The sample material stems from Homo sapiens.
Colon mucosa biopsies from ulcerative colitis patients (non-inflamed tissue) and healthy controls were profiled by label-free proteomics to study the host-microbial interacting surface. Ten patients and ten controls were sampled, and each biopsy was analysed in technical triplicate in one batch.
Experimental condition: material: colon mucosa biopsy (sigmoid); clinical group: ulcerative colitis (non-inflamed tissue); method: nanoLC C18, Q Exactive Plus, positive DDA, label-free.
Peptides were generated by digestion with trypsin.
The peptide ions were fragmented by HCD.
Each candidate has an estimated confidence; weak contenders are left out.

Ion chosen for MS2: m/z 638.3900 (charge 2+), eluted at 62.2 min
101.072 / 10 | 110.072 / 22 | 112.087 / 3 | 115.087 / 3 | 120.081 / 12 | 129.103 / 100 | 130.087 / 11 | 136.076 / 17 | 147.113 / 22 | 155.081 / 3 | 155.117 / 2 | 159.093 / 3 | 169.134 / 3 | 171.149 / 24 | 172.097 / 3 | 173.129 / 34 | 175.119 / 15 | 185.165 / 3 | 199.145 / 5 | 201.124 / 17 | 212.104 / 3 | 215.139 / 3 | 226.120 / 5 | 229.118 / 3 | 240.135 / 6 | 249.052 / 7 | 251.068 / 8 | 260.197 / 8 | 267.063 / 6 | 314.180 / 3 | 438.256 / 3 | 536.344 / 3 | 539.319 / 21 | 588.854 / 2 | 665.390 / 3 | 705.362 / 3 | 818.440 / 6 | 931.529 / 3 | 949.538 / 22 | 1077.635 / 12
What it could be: {"VVKGQVEYLLK": 0.99}
Mods: none; Molecular formula: C60H102N14O16; Monoisotopic mass: 1274.7598 Da; Precursor mass error: +4.4 ppm; Explained intensity: 60%; Source protein: Chromobox protein homolog 5 (CBX5, P45973); Residues: 30-40; Organism: Homo sapiens; Stretches of unproven order: G4-V6, Y8-L9
Marked peaks: immonium Q 101.072; y1-H2O+ 129.103; y1-NH3+ 130.087; immonium Y 136.076; y1+ 147.113; a2+ 171.149; b2+ 199.145; y2+ 260.197; y4+ 536.344; y9++ 539.319; y10++ 588.854; y5+ 665.390; y8-H2O+ 931.529; y8+ 949.538; y9+ 1077.635